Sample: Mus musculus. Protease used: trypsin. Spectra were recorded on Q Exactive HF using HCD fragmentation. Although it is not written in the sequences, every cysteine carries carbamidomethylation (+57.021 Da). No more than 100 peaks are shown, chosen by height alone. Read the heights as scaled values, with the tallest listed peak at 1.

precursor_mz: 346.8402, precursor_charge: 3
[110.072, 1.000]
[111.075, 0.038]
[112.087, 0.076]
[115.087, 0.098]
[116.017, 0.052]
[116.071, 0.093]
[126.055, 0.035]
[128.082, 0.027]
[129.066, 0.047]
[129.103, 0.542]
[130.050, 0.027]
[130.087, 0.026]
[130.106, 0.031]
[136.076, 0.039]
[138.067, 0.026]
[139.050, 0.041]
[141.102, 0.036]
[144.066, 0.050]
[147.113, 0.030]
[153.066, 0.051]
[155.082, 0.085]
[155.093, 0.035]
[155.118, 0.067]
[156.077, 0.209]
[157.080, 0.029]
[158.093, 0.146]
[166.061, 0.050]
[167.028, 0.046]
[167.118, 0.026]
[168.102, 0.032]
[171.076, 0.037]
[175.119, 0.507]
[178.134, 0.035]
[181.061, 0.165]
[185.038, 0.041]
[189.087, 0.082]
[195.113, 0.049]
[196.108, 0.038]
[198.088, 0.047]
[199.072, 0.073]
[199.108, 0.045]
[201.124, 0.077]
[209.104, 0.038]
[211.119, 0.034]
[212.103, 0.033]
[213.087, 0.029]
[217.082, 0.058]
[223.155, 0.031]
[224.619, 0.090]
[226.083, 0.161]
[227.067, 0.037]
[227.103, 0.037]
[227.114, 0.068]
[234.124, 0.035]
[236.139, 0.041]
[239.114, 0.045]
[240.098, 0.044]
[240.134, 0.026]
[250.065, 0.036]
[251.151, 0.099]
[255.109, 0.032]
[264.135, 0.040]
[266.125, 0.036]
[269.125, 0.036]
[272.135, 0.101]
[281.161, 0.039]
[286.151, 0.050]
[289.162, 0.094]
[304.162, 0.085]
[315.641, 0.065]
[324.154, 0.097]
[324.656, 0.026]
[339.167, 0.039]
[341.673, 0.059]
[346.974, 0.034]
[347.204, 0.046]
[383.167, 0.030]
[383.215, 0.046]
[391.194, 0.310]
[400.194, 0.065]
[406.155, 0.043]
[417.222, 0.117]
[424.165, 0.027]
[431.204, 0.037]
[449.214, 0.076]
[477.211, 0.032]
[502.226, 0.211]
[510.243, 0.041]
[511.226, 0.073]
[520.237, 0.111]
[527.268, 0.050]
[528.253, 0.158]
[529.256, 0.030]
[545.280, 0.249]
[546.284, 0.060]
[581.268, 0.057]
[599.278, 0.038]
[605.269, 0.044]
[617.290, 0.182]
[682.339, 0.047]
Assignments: 110.072 = Imm-H, 175.119 = y1, 545.280 = y4, 226.083 = b2-H2O, 528.253 = y4-NH3, 158.093 = y1-NH3, 417.222 = y3, 272.135 = y2-NH3, 289.162 = y2, 112.087 = Imm-R-NH3, 400.194 = y3-NH3, 546.284 = y4 13C, 341.673 = y5++, 527.268 = y4-H2O, 682.339 = y5, 605.269 = b5-NH3, 339.167 = b3-H2O, 111.075 = Imm-H 13C, 227.067 = b2-NH3, 477.211 = b4-NH3, 529.256 = y4-NH3 13C
Match: QDLHQQNR
Probability correct: 90%
Modified residues: none
Monoisotopic mass: 1037.5003 Da
Bonds covered: 5 of 7
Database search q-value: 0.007
Precursor neutral mass: 1037.499 Da
Residues the ladder does not order: Q1-L3